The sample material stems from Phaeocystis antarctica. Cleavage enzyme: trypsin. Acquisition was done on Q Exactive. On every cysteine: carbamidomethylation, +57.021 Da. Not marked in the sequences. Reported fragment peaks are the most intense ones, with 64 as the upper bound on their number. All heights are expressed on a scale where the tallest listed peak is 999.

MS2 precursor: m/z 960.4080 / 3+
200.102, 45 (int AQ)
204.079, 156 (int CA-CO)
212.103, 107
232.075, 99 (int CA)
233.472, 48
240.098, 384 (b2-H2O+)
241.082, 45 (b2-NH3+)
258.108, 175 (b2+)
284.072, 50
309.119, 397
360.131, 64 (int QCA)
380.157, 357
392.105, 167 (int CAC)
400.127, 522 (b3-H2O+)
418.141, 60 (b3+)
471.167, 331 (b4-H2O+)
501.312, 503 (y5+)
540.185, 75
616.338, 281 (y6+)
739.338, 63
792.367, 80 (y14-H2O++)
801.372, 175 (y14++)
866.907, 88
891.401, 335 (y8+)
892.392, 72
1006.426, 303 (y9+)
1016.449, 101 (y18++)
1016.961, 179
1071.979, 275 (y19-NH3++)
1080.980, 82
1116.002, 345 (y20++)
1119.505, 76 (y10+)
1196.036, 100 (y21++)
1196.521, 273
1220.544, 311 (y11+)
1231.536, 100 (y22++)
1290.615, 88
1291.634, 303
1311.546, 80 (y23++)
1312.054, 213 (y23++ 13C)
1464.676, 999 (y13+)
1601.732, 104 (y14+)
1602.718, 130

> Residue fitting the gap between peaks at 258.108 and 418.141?
They sit 160.033 apart, and that matches cysteine (C) with carbamidomethylation (residue mass 160.031).

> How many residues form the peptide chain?
Peptide length = 25 residues.

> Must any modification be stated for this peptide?
No, none to report.

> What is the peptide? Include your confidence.
* EQCACAQSEVDHPFTIDCDDAAAIR - confident

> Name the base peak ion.
The ion observed at m/z 1464.676 is y13+. It represents the last 13 residues (PFTIDCDDAAAIR), charge 1+.